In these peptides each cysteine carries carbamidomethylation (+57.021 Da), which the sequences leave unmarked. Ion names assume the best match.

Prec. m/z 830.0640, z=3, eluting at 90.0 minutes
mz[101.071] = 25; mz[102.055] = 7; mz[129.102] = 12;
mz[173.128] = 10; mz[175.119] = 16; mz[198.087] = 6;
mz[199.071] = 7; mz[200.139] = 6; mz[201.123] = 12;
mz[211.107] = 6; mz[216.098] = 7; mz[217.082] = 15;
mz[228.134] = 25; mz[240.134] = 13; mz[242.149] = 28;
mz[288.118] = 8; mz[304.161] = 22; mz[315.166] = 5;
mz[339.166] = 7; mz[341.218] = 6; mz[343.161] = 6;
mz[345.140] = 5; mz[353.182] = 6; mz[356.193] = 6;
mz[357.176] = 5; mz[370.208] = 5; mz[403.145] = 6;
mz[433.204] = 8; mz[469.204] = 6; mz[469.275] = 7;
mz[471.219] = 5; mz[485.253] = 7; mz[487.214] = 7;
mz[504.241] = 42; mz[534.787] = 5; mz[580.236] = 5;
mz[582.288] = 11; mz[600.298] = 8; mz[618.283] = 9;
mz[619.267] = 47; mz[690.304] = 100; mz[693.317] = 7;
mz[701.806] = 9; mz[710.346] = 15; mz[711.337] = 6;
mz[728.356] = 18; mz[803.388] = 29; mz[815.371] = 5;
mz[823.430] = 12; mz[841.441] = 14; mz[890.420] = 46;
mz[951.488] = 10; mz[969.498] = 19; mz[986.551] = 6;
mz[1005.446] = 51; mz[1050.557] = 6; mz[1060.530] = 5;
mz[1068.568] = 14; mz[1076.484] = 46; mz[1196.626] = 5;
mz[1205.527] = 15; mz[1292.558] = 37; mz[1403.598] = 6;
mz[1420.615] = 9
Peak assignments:
mz,ion
175.12,y1
304.16,y2
433.20,y3
504.24,y4
619.27,y5
690.30,y6
803.39,y7
890.42,y8
1005.45,y9
1076.48,y10
1205.53,y11
1292.56,y12
1420.62,y13
487.21,b4
600.30,b5
728.36,b6
841.44,b7
969.50,b8
485.25,b8²⁺
1068.57,b9
534.79,b9²⁺
1196.63,b10
1403.60,y13-NH3
701.81,y13-H2O²⁺
815.37,y15-H2O²⁺
240.13,b2-H2O
469.20,b4-H2O
582.29,b5-H2O
710.35,b6-H2O
823.43,b7-H2O
951.49,b8-H2O
1050.56,b9-H2O
102.06,a1
173.13,int SL-CO
198.09,int QS-H2O
199.07,int SE-H2O
200.14,int QV-CO
201.12,int SL
216.10,int QS
217.08,int SE
228.13,int QV
242.15,int LQ
288.12,int SEA
315.17,int VQS
341.22,int LQV
343.16,int NDL
345.14,int QSE
356.19,int QVQ
357.18,int DLQ
370.21,int QLQ
403.15,int SEAD
469.28,int QLQV
471.22,int NDLQ
101.07,imm Q
Plausible peptides: {"EKNDLQLQVQSEADSLADAEER": "99%"}
Modified residues: none | Elemental formula: C101H166N30O43 | Precursor mass error: -0.9 ppm | Bonds covered: 18 of 21

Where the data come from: Species of origin: Homo sapiens. The sample: method: strong cation exchange fractionation; extract: strong cation exchange peptide fraction; fraction: SCX fraction 3. Protein digestion was performed with trypsin. Fragmentation was carried out by HCD.